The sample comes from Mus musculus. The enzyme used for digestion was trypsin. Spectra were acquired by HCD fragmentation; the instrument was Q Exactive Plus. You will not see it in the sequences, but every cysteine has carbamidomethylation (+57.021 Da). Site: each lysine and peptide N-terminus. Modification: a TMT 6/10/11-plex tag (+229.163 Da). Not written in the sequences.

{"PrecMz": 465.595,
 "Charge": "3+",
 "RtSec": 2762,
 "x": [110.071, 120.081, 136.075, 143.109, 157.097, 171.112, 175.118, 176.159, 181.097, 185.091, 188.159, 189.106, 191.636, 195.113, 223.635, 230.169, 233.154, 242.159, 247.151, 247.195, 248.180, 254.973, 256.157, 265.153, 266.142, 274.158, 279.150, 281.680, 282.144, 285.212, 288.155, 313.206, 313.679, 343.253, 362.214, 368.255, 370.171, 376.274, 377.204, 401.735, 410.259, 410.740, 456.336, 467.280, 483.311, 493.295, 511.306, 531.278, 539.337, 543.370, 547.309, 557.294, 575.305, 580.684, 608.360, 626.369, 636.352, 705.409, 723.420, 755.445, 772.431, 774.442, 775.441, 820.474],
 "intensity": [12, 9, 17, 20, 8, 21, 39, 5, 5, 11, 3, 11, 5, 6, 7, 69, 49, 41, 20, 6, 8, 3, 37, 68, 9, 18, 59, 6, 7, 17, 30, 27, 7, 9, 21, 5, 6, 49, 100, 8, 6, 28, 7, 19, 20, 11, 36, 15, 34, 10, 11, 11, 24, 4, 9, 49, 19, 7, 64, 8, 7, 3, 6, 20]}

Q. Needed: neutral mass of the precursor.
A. Take the m/z, subtract 1.00728, multiply what remains by 3, and you get 1393.763 Da.

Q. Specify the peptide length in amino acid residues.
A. The peptide is 8 residues long.

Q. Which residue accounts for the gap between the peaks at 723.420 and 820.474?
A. gap=97.054; residue=proline (P); residue mass=97.053

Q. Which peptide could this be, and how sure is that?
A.
1. M(ox)PTPPSYK (almost certain)

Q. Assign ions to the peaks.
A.
  136.075 imm(Y)
  230.169 tag ion
  282.144 internal PPS
  362.214 y(4)++
  376.274 y(1)
  377.204 b(1)
  401.735 y(5)-H2O++
  410.259 b(2)-CH4SO
  410.740 y(5)++
  511.306 b(3)-CH4SO
  539.337 y(2)
  547.309 a(3)
  557.294 b(3)-H2O
  575.305 b(3)
  608.360 y(3)-H2O
  626.369 y(3)
  705.409 y(4)-H2O
  723.420 y(4)
  820.474 y(5)

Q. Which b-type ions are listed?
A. b1 and b3.

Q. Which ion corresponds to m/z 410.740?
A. You are looking at y(5)++ at m/z 410.740, which corresponds to the last 5 residues (PPSYK), charge 2+.

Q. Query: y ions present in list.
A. y1, y2, y3, y4 and y5.